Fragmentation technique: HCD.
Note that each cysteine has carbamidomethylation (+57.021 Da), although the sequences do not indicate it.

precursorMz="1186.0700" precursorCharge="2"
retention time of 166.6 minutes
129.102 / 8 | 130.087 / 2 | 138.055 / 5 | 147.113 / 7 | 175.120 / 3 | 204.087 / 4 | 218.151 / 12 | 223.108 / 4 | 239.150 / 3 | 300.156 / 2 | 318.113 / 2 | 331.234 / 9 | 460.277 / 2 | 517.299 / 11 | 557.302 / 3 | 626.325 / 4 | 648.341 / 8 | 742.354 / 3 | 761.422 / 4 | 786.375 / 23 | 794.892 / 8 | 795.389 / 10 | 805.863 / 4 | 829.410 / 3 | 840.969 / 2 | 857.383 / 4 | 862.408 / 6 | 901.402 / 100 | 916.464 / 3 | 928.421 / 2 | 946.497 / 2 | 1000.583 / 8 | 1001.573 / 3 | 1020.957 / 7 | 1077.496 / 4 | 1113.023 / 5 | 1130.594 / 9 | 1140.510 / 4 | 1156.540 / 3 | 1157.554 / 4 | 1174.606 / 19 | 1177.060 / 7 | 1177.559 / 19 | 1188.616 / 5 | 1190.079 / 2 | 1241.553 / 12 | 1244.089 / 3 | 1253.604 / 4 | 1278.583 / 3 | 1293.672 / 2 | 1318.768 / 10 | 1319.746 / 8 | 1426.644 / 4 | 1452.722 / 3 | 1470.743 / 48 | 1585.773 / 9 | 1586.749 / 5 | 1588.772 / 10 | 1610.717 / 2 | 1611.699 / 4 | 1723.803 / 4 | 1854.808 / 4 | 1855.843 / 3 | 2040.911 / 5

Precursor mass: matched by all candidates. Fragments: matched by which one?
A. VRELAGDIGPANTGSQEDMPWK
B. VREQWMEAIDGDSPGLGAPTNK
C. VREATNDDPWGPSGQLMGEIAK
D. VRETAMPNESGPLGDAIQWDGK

C, namely VREATNDDPWGPSGQLMGEIAK.

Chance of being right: 99%
Labelled peaks: 147.113 is y1, 218.151 is y2, 331.234 is y3, 460.277 is y4, 517.299 is y5, 648.341 is y6, 761.422 is y7, 946.497 is y9, 1130.594 is y11, 1470.743 is y14, 1585.773 is y15, 557.302 is b5, 786.375 is b7, 901.402 is b8, 1241.553 is b11, 1610.717 is b15, 805.863 is b15++, 1723.803 is b16, 862.408 is b16++, 2040.911 is b19, 1020.957 is b19++, 1077.496 is b20++, 1113.023 is b21++, 129.102 is y1-H2O, 130.087 is y1-NH3, 1452.722 is y14-H2O, 239.150 is b2-NH3, 1177.060 is precursor-H2O++, 1177.559 is precursor-NH3++, 300.156 is GEI internal, 318.113 is MGE internal